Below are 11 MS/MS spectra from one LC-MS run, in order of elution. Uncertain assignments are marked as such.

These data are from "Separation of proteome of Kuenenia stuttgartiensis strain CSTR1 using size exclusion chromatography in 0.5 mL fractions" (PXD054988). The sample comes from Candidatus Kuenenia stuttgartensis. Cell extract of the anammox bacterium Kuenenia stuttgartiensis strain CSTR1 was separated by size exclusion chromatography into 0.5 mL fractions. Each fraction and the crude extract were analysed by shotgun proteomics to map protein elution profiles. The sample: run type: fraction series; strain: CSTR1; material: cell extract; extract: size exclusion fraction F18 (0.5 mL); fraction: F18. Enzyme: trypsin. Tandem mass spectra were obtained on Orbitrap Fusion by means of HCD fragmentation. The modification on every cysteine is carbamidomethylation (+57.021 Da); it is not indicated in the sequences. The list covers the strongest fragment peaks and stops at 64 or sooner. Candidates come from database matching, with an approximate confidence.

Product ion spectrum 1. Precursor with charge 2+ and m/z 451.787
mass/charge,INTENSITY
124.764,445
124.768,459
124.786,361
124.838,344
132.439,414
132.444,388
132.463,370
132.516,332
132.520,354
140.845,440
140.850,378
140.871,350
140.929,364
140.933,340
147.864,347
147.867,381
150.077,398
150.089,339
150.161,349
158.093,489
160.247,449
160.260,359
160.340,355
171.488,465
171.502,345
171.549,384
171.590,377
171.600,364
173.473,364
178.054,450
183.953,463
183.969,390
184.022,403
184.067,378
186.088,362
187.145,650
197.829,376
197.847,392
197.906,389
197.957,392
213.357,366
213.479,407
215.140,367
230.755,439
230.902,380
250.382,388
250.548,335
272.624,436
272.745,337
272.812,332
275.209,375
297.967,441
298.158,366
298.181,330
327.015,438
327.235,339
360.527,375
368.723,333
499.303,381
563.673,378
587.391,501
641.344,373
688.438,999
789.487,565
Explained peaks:
y2	275.209
y5	587.391
y6	688.438
y7	789.487
b2	215.140
b3-H2O	298.181
a2	187.145
Peptide: LTTAIQKK
Probability correct: 0.90
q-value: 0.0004
Source protein: Orotidine 5'-phosphate decarboxylase (pyrF, Q1Q1G1)
Protein positions: 15-22
Measured neutral mass: 901.559 Da
Residues the ladder does not order: A4-Q6

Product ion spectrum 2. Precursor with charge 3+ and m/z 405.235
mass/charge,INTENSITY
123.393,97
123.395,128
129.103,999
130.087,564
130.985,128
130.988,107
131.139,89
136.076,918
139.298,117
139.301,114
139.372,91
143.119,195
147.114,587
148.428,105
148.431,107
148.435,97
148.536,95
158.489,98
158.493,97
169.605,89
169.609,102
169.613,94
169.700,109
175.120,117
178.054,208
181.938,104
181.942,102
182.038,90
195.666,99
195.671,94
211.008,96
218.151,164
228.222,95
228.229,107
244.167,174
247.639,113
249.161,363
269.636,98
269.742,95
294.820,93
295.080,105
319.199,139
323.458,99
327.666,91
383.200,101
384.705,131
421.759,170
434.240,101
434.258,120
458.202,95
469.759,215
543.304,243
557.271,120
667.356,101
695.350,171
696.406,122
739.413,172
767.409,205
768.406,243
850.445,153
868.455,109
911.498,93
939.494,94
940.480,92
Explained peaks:
y1	147.114
y2	218.151
y3	319.199
y10++	543.304
y1-H2O	129.103
y1-NH3	130.087
b6-H2O	667.356
b7-NH3++	383.200
Peptide: KDEGRVPITAK
Probability correct: 0.90
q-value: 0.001
Source protein: Ribose-phosphate pyrophosphokinase (PrsA, Q1Q7H2)
Protein positions: 109-119
Measured neutral mass: 1212.683 Da
Residues the ladder does not order: D2-I8

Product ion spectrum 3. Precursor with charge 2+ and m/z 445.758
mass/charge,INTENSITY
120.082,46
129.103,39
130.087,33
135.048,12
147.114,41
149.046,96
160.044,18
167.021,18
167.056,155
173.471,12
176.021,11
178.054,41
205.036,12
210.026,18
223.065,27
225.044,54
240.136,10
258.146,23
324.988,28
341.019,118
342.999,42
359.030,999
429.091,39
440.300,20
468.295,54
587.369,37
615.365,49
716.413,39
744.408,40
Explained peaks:
y1	147.114
b4	468.295
b5	615.365
b6	744.408
y1-H2O	129.103
y1-NH3	130.087
y2-H2O	258.146
a4	440.300
a5	587.369
a6	716.413
imm. F	120.082
Peptide: RTPLFEK
Probability correct: 0.90
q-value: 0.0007
Measured neutral mass: 889.501 Da
Residues the ladder does not order: R1-L4

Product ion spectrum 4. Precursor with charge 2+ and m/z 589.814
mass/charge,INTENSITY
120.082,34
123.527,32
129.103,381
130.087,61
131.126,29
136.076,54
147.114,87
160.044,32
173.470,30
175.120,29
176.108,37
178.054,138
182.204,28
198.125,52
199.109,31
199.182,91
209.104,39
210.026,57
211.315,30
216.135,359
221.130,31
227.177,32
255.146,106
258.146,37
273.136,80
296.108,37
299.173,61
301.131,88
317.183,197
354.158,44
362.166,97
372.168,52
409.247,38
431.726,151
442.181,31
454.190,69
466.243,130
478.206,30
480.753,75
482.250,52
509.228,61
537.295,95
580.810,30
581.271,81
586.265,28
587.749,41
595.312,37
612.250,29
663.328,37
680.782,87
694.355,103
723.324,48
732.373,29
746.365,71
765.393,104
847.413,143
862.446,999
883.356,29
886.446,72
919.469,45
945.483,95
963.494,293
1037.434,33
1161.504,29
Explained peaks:
y1	175.120
y4	466.243
y5	581.271
y6	694.355
y7	765.393
y8	862.446
y8++	431.726
y9	963.494
y9++	482.250
b2	216.135
b3	317.183
y9-H2O	945.483
y10-H2O++	537.295
b2-H2O	198.125
b2-NH3	199.109
b3-H2O	299.173
precursor-H2O++	580.810
imm. F	120.082
Peptide: SKTPALDSFGR
Probability correct: 0.99
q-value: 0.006
Source protein: Chaperone protein ClpB (clpC, Q1Q1E8)
Protein positions: 163-173
Measured neutral mass: 1177.613 Da
Residues the ladder does not order: S1-K2, S8-G10

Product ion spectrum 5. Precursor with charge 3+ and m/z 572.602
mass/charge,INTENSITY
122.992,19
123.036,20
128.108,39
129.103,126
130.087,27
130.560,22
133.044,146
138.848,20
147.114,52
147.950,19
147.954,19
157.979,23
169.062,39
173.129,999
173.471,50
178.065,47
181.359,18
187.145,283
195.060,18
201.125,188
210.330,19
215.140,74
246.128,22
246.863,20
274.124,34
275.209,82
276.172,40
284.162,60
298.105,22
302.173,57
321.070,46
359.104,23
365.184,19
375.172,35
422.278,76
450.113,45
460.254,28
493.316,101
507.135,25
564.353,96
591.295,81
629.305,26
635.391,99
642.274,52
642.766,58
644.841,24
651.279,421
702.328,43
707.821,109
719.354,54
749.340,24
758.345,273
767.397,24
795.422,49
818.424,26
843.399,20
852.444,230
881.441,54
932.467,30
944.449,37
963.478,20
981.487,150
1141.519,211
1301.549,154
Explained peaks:
y1	147.114
y2	275.209
y3	422.278
y4	493.316
y5	564.353
y6	635.391
y7	795.422
y8	852.444
y9	981.487
y10	1141.519
y11	1301.549
y11++	651.279
y12++	707.821
y13++	758.345
b2	201.125
b3	302.173
y1-H2O	129.103
y1-NH3	130.087
y9-H2O	963.478
y11-H2O++	642.274
y11-NH3++	642.766
y13-H2O++	749.340
b3-H2O	284.162
a2	173.129
internal IT-CO	187.145
internal IT	215.140
internal LC-CO	246.128
internal LC	274.124
internal FK	276.172
internal CC	321.070
internal TLC	375.172
internal CCE	450.113
internal CCEG	507.135
imm. C(cam)	133.044
Peptide: SITLCCEGCAAAFKK
Probability correct: 0.99
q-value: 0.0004
Source protein: Exported protein (KsCSTR_28510, A0A2C9CKJ6)
Protein positions: 68-82
Measured neutral mass: 1714.784 Da
Residues the ladder does not order: S1-I2
Probable co-eluting peptide: EGEIDKLNVQMNQAK (3+, m/z 572.96): y4 460.254, y5 591.295, y6 719.354, y7 818.424, y8 932.467

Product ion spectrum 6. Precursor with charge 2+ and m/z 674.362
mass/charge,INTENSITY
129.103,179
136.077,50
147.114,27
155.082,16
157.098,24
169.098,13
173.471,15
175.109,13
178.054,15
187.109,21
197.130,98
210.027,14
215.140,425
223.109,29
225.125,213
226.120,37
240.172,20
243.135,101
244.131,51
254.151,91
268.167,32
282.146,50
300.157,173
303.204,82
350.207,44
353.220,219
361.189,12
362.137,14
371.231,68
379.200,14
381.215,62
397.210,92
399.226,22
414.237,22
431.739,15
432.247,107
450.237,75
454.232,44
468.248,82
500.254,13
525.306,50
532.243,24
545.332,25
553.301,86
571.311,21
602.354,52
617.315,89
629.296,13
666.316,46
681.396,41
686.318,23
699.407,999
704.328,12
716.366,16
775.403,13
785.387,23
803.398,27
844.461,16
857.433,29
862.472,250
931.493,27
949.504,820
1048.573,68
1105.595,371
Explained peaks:
y1	147.114
y3	303.204
y4	432.247
y5	545.332
y6	602.354
y7	699.407
y7++	350.207
y8	862.472
y8++	431.739
y9	949.504
y10	1048.573
y11	1105.595
y11++	553.301
b2	243.135
b3	300.157
b4	399.226
b8	803.398
y1-H2O	129.103
y4-H2O	414.237
y7-H2O	681.396
y8-H2O	844.461
y9-H2O	931.493
b2-H2O	225.125
b3-H2O	282.146
b4-H2O	381.215
b5-H2O	468.248
b8-H2O	785.387
a2	215.140
a4	371.231
a8	775.403
internal PG	155.082
internal GV	157.098
internal VS-H2O	169.098
internal VS	187.109
internal GVS-H2O	226.120
internal GVS	244.131
internal PGI	268.167
internal PGIE	397.210
internal PGIEG	454.232
imm. Y	136.077
Peptide: ELGVSYPGIEGVK
Probability correct: 0.99
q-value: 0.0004
Source protein: Putative dTDP-glucose 4,6-dehydratase (spcE, Q1Q652)
Protein positions: 294-306
Measured neutral mass: 1346.709 Da
Residues the ladder does not order: E1-L2, G11-V12

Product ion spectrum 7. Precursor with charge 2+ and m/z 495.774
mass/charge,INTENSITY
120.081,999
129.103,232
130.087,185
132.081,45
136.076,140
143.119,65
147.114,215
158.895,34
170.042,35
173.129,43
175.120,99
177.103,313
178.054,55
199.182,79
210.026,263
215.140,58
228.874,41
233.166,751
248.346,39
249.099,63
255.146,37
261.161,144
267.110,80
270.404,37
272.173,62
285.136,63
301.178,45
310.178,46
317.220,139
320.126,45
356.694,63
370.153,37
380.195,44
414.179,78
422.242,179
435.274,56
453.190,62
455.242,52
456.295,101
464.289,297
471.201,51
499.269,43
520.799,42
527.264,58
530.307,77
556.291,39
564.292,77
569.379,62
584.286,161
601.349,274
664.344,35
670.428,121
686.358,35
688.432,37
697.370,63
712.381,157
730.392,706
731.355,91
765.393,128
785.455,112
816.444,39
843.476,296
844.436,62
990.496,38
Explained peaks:
y1	147.114
y3	317.220
y4	464.289
y5	601.349
y5++	301.178
y6	730.392
y7	843.476
y7++	422.242
b2	261.161
b4	527.264
b6	731.355
b7	844.436
y1-H2O	129.103
y1-NH3	130.087
y6-H2O	712.381
y6-H2O++	356.694
a2	233.166
a4	499.269
a7	816.444
internal EH-H2O	249.099
internal EH	267.110
internal HF	285.136
internal LEH	380.195
internal EHF	414.179
internal HFGL	455.242
internal EHFG	471.201
imm. F	120.081
Peptide: FLEHFGLK
Probability correct: 0.99
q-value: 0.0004
Source protein: Segregation and condensation protein B (scpB, Q1Q5Y6)
Protein positions: 154-161
Measured neutral mass: 989.533 Da
Residues the ladder does not order: none

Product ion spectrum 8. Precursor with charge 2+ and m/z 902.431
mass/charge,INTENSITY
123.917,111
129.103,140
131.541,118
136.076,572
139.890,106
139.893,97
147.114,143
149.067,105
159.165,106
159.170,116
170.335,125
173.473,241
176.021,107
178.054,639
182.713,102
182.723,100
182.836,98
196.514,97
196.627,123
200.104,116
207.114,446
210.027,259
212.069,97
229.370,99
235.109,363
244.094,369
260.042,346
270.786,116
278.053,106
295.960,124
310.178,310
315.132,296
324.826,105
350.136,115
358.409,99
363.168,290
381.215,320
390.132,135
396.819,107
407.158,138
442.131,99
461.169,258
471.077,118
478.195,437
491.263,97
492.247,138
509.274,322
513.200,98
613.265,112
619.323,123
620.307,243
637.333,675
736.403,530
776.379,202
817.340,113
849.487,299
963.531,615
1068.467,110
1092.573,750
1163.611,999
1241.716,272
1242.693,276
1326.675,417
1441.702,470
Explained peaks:
y1	147.114
y2	310.178
y3	381.215
y4	509.274
y5	637.333
y6	736.403
y7	849.487
y8	963.531
y9	1092.573
y10	1163.611
y11	1326.675
y12	1441.702
b2	235.109
b3	363.168
b4	478.195
b9	1068.467
y1-H2O	129.103
y4-H2O	491.263
y4-NH3	492.247
y5-NH3	620.307
y13-H2O++	776.379
b4-NH3	461.169
a2	207.114
internal AQ	200.104
internal QD	244.094
internal AQD	315.132
internal DYA	350.136
internal QDY	407.158
imm. Y	136.076
Peptide: YAQDYAENLVQQAYK
Probability correct: 0.99
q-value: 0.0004
Source protein: Octaprenyl-diphosphate synthase (crtE, Q1Q3K6)
Protein positions: 288-302
Measured neutral mass: 1802.847 Da
Residues the ladder does not order: Y1-A2

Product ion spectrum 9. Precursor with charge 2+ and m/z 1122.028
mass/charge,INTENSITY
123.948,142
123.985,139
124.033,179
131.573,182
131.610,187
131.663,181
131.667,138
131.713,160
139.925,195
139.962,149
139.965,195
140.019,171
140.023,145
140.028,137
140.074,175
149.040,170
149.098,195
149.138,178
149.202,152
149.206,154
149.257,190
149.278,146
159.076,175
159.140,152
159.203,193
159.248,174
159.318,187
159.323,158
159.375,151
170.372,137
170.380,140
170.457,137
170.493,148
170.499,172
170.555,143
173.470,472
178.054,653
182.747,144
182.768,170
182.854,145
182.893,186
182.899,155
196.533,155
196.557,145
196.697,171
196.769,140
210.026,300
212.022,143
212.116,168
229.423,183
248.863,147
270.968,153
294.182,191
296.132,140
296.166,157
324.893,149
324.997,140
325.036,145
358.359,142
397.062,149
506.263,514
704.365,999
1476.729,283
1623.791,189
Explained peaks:
y2	294.182
y4	506.263
y6	704.365
y13	1476.729
y14	1623.791
Peptide: INDNYFSEDLNTLPTPDFK
Probability correct: 0.90
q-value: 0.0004
Source protein: Uncharacterized protein (miaB_2, Q1Q1C1)
Protein positions: 283-301
Measured neutral mass: 2242.041 Da
Residues the ladder does not order: I1-Y5, S7-L13, P14-T15, P16-D17, F18-K19

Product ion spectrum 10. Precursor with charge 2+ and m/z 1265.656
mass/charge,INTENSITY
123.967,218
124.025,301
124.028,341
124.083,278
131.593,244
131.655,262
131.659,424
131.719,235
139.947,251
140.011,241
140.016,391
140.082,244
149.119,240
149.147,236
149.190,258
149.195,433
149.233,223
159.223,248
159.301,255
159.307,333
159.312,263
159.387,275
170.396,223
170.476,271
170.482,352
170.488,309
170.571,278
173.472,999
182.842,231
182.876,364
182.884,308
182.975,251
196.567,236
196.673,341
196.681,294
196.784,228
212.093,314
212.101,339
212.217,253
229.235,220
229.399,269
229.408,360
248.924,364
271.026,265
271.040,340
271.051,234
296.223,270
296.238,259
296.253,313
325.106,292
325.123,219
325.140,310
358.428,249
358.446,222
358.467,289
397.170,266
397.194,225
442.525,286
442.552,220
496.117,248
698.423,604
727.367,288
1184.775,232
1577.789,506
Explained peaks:
y7	698.423
y15	1577.789
b7	727.367
Peptide: VNDVDAIILPYTCMGGIPALAAQK
Probability correct: 0.60
Measured neutral mass: 2529.297 Da

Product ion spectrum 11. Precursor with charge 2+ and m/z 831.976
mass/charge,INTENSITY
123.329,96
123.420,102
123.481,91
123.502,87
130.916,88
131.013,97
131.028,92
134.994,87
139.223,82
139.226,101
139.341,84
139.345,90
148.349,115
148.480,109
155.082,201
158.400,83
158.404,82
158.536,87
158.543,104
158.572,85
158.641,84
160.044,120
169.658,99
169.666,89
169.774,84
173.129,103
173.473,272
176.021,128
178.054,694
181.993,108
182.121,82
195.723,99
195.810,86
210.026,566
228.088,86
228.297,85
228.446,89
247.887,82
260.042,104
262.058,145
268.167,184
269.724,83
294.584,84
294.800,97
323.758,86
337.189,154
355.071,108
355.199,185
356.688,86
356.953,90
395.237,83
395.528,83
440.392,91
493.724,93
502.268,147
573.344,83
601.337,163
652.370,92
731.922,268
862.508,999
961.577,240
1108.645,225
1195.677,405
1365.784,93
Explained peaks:
y6	652.370
y8	862.508
y9	961.577
y10	1108.645
y11	1195.677
y13	1365.784
y14++	731.922
b4	355.199
b4-H2O	337.189
a2	173.129
internal LPG	268.167
internal PGLSF	502.268
internal PGLSFV	601.337
Peptide: SLPGLSFVPISFISAK
Probability correct: 0.99
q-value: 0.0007
Source protein: GTPase Der (engA, Q1PY55)
Protein positions: 317-332
Measured neutral mass: 1661.937 Da
Residues the ladder does not order: S1-L2, P9-I10, S11-K16